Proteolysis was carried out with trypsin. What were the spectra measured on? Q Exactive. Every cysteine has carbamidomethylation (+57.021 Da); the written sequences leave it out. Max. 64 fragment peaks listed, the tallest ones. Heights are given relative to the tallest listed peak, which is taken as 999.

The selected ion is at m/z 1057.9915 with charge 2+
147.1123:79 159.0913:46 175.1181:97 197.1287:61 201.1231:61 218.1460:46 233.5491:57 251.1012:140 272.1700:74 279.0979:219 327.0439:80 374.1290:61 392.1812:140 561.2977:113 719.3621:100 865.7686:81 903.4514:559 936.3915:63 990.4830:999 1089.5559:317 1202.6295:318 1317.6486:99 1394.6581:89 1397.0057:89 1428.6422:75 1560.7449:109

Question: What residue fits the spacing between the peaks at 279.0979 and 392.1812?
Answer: The match is leucine or isoleucine (L/I): gap 113.0833, residue mass 113.0841.

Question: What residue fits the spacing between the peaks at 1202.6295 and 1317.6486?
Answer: The peaks are 115.0191 apart, matching aspartate (D) with residue mass 115.0269.

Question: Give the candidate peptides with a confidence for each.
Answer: DYLYNEDLVSPSSAPTTSR [0.90]

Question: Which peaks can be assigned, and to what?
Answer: y10 (990.4830), y9 (903.4514), y12 (1202.6295), y11 (1089.5559), b2 (279.0979), a2 (251.1012), b3 (392.1812), y5 (561.2977), y15 (1560.7449), y7 (719.3621), y13 (1317.6486), y1 (175.1181)

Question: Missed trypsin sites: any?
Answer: None.

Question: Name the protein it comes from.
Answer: Uncharacterized protein (MEDL_40142, A0A8S3SZ90), residues 533 to 551.

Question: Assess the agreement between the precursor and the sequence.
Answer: The expected m/z is 1057.9975, making the error -5.6 ppm.

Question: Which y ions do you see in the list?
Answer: y1, y5, y7, y9, y10, y11, y12, y13 and y15.